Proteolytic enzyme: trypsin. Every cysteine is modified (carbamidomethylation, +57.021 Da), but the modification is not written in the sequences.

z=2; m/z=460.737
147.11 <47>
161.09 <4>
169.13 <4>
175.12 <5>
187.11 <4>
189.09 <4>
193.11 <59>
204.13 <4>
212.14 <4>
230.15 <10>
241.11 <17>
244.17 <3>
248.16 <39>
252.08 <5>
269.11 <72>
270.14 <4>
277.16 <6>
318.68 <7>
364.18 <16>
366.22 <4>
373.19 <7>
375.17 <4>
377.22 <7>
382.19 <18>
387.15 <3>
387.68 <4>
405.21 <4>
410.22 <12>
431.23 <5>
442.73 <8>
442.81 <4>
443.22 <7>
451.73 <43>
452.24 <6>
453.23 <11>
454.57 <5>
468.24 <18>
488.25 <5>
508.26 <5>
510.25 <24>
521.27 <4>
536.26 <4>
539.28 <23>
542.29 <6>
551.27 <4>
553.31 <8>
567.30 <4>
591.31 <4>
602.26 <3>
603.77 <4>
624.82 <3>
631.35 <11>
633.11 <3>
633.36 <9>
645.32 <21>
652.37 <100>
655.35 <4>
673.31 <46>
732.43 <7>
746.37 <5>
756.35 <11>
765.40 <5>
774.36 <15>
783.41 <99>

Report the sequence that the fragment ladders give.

Precursor record: m/z 460.737 | charge 2+ | neutral mass 919.459 Da.

Start at 19.018 (water plus a proton) and follow the y series from the C-terminus:
y1 147.11: +128.09 = K
y2 248.16: +101.05 = T
y4 468.24: +220.08 = perhaps G + Y (order unknown)
y5 539.28: +71.04 = A
y6 652.37: +113.09 = L/I
y7 783.41: +131.04 = M
Remainder from the last y ion to MH+: 137.06 = H

Take a proton (1.007) as the start and read the b series from the N-terminus:
b2 269.11: +268.10 = perhaps H + M (order unknown)
b3 382.19: +113.08 = L/I
b4 453.23: +71.04 = A
b5 510.25: +57.02 = G
b6 673.31: +163.06 = Y
b7 774.36: +101.05 = T
Delta (MH+ - H2O - last b): 128.10 = K

The spectrum is assigned to HMLAGYTK, calculated mass 919.459 Da. Note that the steps do not separate L from I.

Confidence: very strong, 99%
Ions assigned: [(147.11, "y1"), (248.16, "y2"), (468.24, "y4"), (539.28, "y5"), (270.14, "y5²⁺"), (652.37, "y6"), (783.41, "y7"), (269.11, "b2"), (382.19, "b3"), (453.23, "b4"), (510.25, "b5"), (673.31, "b6"), (774.36, "b7"), (387.68, "b7²⁺"), (230.15, "y2-H2O"), (521.27, "y5-H2O"), (765.40, "y7-H2O"), (364.18, "b3-H2O"), (756.35, "b7-H2O"), (241.11, "a2"), (645.32, "a6"), (746.37, "a7"), (451.73, "p-H2O²⁺"), (373.19, "internal MLAG"), (405.21, "internal LAGY")]